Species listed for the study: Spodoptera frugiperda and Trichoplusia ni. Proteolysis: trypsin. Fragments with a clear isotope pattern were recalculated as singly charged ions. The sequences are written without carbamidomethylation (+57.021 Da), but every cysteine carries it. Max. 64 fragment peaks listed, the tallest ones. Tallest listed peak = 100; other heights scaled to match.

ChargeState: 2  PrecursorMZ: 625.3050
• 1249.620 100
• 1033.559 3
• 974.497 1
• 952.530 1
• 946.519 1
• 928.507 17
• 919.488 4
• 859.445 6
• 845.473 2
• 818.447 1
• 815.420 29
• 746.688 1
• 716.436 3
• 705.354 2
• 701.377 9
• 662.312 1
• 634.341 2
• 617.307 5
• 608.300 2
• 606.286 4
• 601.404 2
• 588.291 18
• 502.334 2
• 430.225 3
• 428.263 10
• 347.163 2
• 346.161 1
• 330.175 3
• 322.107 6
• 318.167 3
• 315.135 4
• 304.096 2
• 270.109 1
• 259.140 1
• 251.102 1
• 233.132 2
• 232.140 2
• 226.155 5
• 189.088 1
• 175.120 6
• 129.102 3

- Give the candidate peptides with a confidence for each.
  1. SSM(+15.99)INICPVGR | confident

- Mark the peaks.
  {"175.120": "y1", "232.140": "y2", "304.096": "b3-H2O", "322.107": "b3", "428.263": "y4", "588.291": "y5", "662.312": "b6", "701.377": "y6", "815.420": "y7", "928.507": "y8"}

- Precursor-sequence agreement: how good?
  Against the calculated m/z of 625.3050, the error is 0.0 ppm.